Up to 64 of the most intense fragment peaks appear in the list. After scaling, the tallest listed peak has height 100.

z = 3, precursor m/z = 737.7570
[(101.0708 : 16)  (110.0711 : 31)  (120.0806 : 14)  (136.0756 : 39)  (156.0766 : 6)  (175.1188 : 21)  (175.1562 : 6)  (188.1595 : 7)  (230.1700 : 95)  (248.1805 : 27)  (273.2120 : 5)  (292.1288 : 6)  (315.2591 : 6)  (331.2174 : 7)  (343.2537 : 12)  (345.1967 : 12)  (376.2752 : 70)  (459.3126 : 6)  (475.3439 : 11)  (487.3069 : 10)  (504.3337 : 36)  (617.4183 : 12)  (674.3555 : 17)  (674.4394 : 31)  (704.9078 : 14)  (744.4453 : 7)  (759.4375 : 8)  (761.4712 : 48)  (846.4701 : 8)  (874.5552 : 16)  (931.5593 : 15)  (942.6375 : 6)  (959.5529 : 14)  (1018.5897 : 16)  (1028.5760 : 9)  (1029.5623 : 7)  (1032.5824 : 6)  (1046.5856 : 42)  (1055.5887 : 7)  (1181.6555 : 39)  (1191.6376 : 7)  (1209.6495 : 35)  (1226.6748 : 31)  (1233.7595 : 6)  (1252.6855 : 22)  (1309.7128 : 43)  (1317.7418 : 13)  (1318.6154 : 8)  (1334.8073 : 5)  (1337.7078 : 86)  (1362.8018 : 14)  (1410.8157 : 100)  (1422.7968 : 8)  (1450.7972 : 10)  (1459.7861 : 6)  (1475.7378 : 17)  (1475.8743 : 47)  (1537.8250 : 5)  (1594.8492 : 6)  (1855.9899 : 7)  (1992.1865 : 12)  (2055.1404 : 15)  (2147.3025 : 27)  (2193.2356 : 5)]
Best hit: [TMT6plex]-MRLESLSYQLSGLQK[TMT6plex] [99%]
Mods: a TMT 6/10/11-plex tag on the N-terminus and a TMT 6/10/11-plex tag on K15
Precursor mass error: -0.3 ppm
Share of listed intensity explained: 57%
Cleavages seen: 11 of 14
Peak assignments: {"376.2752": "y1", "504.3337": "y2", "617.4183": "y3", "674.4394": "y4", "761.4712": "y5", "874.5552": "y6", "759.4375": "b4", "846.4701": "b5", "959.5529": "b6", "1046.5856": "b7", "1209.6495": "b8", "1337.7078": "b9", "1450.7972": "b10", "1537.8250": "b11", "1594.8492": "b12", "487.3069": "y2-NH3", "744.4453": "y5-NH3", "1028.5760": "b7-H2O", "1029.5623": "b7-NH3", "1191.6376": "b8-H2O", "931.5593": "a6", "1018.5897": "a7", "1181.6555": "a8", "1309.7128": "a9", "1422.7968": "a10", "292.1288": "int(YQ)", "101.0708": "Q immonium", "136.0756": "Y immonium", "230.1700": "cleaved tag"}

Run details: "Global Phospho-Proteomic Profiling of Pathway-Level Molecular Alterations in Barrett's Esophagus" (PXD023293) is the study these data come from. Source organism: Homo sapiens. Conditions of this sample: material: esophageal biopsy; multiplexed: Barrett's esophagus, paired adjacent normal and non-Barrett's control biopsies. The proteins had been digested by trypsin. Instrument of acquisition: Q Exactive HF-X. Note that fragments of known charge are reported as if singly charged.